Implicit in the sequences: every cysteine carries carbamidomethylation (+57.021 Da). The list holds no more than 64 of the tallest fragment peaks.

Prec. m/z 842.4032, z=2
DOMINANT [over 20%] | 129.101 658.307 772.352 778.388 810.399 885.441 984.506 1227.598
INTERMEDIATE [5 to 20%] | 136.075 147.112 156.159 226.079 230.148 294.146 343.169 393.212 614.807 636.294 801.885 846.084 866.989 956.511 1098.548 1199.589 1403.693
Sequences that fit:
1) RADVTDNLVNEYM(+15.99)K 0.99
Molecular formula: C70H114N20O26S
Intensity explained: 81%
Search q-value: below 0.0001
Source protein: Tryptophan--tRNA ligase, cytoplasmic (MEDL_639, A0A8S3PQD7)
Precursor neutral mass: 1682.792 Da
Peak identities: y1 +K (147.112), y2 +M(+15.99) (294.146), b3 +RAD (343.169), b6 +VTD (658.307), b7 +N (772.352), b8 +L (885.441), b9 +V (984.506), b10 +N (1098.548), b11 +E (1227.598), y1-H2O (129.101), y2-CH4SO (230.148), y3-CH4SO (393.212), y5-CH4SO (636.294), a9 (956.511), a11 (1199.589), parent-CH4SO++ (810.399), immonium Y (136.075)

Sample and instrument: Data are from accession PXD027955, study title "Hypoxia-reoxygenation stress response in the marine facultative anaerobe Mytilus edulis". Organism: Mytilus edulis. Sample details: material: digestive gland mitochondria; extract: phosphoprotein enrichment; treatment: normoxic control. Proteins were digested with trypsin. Instrument = Q Exactive.